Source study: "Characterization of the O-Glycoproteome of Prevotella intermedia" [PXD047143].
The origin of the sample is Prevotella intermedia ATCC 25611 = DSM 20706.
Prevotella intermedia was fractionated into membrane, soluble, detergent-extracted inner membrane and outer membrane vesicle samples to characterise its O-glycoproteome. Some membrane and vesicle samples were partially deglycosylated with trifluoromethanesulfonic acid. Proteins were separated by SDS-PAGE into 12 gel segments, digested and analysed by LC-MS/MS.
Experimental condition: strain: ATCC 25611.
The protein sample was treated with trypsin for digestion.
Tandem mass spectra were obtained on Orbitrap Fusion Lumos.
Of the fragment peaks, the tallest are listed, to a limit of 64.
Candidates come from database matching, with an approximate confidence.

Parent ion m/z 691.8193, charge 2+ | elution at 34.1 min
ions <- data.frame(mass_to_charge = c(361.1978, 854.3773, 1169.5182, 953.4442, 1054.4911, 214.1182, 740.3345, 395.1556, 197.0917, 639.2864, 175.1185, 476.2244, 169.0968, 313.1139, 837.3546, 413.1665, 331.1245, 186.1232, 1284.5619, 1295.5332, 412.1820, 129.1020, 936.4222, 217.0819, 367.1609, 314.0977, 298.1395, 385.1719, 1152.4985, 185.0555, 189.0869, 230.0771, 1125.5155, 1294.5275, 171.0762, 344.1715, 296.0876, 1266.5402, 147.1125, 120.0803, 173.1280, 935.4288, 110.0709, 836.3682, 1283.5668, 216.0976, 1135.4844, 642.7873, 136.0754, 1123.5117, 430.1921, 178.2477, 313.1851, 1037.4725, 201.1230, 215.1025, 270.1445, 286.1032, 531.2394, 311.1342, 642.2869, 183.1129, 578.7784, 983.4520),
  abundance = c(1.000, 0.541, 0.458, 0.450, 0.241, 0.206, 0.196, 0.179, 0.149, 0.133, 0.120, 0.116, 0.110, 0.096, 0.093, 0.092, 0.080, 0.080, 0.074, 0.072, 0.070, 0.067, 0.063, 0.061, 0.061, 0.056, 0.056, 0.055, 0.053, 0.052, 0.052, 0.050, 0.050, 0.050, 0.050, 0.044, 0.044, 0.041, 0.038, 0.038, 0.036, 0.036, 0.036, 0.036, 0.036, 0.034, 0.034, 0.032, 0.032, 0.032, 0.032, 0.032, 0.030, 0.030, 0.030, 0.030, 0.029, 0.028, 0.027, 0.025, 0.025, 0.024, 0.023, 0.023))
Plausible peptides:
- VNN(+0.98)TVNTYDWR (confidence 0.99)
Mods: deamidation on N3
Share of listed intensity explained: 78%
Cleavages seen: 10 of 10
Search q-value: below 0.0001
Precursor neutral mass: 1381.624 Da
Labelled peaks: 175.1185 y1 +R; 361.1978 y2 +W; 476.2244 y3 +D; 639.2864 y4 +Y; 740.3345 y5 +T; 854.3773 y6 +N; 953.4442 y7 +V; 1054.4911 y8 +T; 1169.5182 y9 +N(+0.98); 1283.5668 y10 +N; 642.2869 y10++; 214.1182 b2 +VN; 430.1921 b4 +N(+0.98)T; 344.1715 y2-NH3; 836.3682 y6-H2O; 837.3546 y6-NH3; 935.4288 y7-H2O; 936.4222 y7-NH3; 1037.4725 y8-NH3; 1152.4985 y9-NH3; 1266.5402 y10-NH3; 197.0917 b2-NH3; 311.1342 b3-H2O; 412.1820 b4-H2O; 413.1665 b4-NH3; 186.1232 a2; 173.1280 internal-TV-CO; 183.1129 internal-TV-H2O; 189.0869 internal-N(+0.98)T-CO; 201.1230 internal-TV; 216.0976 internal-NT; 217.0819 internal-N(+0.98)T; 230.0771 internal-NN(+0.98); 313.1139 internal-NN(+0.98)T-H2O; 331.1245 internal-NN(+0.98)T; 136.0754 imm. Y; 642.7873 y10++ iso1